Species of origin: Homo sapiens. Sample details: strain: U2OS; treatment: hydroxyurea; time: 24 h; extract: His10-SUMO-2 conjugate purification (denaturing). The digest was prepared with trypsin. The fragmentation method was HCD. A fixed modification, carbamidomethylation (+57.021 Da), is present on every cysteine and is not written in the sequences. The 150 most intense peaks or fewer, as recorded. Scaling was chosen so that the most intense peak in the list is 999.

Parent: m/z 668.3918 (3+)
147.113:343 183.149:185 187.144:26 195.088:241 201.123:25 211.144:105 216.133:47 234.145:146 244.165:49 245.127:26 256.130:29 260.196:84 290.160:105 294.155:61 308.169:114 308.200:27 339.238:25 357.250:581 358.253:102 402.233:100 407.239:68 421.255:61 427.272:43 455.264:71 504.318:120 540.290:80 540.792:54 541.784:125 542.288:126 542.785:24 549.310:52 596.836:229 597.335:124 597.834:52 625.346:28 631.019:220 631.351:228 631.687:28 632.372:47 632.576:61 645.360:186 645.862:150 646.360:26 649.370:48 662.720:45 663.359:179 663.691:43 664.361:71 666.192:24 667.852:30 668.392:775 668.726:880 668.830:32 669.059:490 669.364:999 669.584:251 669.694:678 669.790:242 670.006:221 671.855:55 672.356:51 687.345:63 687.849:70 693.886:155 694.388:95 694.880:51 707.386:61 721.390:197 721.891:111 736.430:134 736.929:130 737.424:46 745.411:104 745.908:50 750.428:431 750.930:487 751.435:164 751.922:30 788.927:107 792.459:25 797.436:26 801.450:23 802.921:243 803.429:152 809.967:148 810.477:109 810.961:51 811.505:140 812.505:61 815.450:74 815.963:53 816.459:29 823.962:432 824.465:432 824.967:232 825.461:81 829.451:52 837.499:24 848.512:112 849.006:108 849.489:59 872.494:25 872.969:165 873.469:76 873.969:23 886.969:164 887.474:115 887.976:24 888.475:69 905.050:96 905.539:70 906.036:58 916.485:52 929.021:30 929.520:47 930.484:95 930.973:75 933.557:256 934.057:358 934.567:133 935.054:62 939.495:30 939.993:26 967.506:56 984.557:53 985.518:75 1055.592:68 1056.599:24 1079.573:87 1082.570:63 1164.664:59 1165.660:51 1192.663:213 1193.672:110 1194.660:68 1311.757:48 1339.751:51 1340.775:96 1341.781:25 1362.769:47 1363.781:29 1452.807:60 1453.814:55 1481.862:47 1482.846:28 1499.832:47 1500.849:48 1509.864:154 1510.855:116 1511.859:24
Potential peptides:
  HGLLQNPYRIPPLFPIK (confidence 99%)
Modified residues: none; Elemental formula: C97H151N25O21; Theoretical neutral mass: 2002.1516 Da; Matched intensity: 54%; Protein: Breast cancer type 1 susceptibility protein (BRCA1, P38398); Protein positions: 971-987; Stretches of unproven order: P7-R9
Peaks accounted for:
m/z 147.11: y1
m/z 183.15: internal-IP-CO
m/z 195.09: b2
m/z 211.14: internal-IP
m/z 245.13: internal-FP
m/z 260.20: y2
m/z 290.16: b3-H2O
m/z 308.17: b3
m/z 339.24: y3-H2O
m/z 357.25: y3
m/z 358.25: y3 iso1
m/z 421.26: b4
m/z 455.26: internal-PPLF
m/z 504.32: y4
m/z 540.29: b9++
m/z 540.79: b9++ iso1
m/z 549.31: b5
m/z 596.84: b10++
m/z 597.34: b10++ iso1
m/z 597.83: b10++ iso2
m/z 645.36: b11++
m/z 645.86: b11++ iso1
m/z 646.36: b11++ iso2
m/z 662.72: prec-NH3+++
m/z 663.36: b6
m/z 664.36: b6 iso1
m/z 668.39: prec+++
m/z 668.73: prec+++ iso1
m/z 669.06: prec+++ iso2
m/z 693.89: b12++
m/z 694.39: b12++ iso1
m/z 750.43: b13++
m/z 750.93: b13++ iso1
m/z 751.44: b13++ iso2
m/z 811.51: y7
m/z 812.51: y7 iso1
m/z 815.45: b14-NH3++
m/z 823.96: b14++
m/z 824.47: b14++ iso1
m/z 824.97: b14++ iso2
m/z 848.51: y14++
m/z 849.01: y14++ iso1
m/z 872.49: b15++
m/z 905.05: y15++
m/z 929.02: b16++
m/z 929.52: b16++ iso1
m/z 933.56: y16++
m/z 934.06: y16++ iso1
m/z 934.57: y16++ iso2
m/z 1079.57: b9
m/z 1164.66: a10
m/z 1165.66: a10 iso1
m/z 1192.66: b10
m/z 1193.67: b10 iso1
m/z 1481.86: b13-H2O
m/z 1482.85: b13-NH3
m/z 1499.83: b13